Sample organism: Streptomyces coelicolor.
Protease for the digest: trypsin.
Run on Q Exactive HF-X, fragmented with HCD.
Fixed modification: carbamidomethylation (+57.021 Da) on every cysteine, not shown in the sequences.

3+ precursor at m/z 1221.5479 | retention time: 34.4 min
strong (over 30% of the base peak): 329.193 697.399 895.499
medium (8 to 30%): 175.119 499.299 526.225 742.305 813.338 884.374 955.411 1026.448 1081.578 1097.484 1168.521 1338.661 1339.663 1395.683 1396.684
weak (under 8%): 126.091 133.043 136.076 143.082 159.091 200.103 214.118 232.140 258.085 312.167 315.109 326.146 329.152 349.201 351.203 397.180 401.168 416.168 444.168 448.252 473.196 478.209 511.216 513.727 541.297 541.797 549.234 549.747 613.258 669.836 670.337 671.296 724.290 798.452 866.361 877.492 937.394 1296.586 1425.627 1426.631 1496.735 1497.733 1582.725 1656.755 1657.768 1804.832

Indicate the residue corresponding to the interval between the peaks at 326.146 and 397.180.
gap=71.034; residue=alanine (A); residue mass=71.037

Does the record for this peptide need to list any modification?
Yes, record acetylation on K31.

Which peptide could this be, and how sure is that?
STHAESEAAAAAAQEGVDYFCTGPCWPTPTK(+42.01)PGR
ID confidence: almost certain
Competing matches: none

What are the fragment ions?
126.091: imm(K(ac)-NH3), 133.043: imm(C(cam)), 136.076: imm(Y), 143.082: int AA, 159.091: imm(W), 175.119: y1, 200.103: int AQ, 214.118: int AAA, 232.140: y2, 312.167: y3-NH3, 326.146: b3, 329.193: y3, 349.201: y6^2+, 397.180: b4, 401.168: int EGVD, 444.168: int PCW, 448.252: y8^2+, 478.209: b10^2+, 499.299: y4, 513.727: b11^2+, 526.225: b5, 541.297: y9^2+, 541.797: y9^2+ isotope, 613.258: b6, 669.836: y11^2+, 670.337: y11^2+ isotope, 697.399: y6, 724.290: b7-H2O, 742.305: b7, 798.452: y7, 813.338: b8, 866.361: b9-H2O, 877.492: y8-H2O, 884.374: b9, 895.499: y8, 937.394: b10-H2O, 955.411: b10, 1026.448: b11, 1081.578: y9, 1097.484: b12, 1168.521: b13, 1296.586: b14, 1338.661: y11, 1339.663: y11 isotope, 1395.683: y12, 1396.684: y12 isotope, 1425.627: b15, 1426.631: b15 isotope, 1496.735: y13, 1497.733: y13 isotope, 1656.755: y14, 1657.768: y14 isotope

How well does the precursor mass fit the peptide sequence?
Calculated m/z: 1221.5473; error: +0.5 ppm.

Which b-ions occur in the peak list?
b3, b4, b5, b6, b7, b8, b9, b10, b11, b12, b13, b14 and b15.

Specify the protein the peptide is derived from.
Thiamine-phosphate synthase (thiE, Q9S2V2), residues 118 to 151.

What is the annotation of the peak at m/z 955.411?
The signal at m/z 955.411 corresponds to b10, namely the first 10 residues (STHAESEAAA), charge 1+.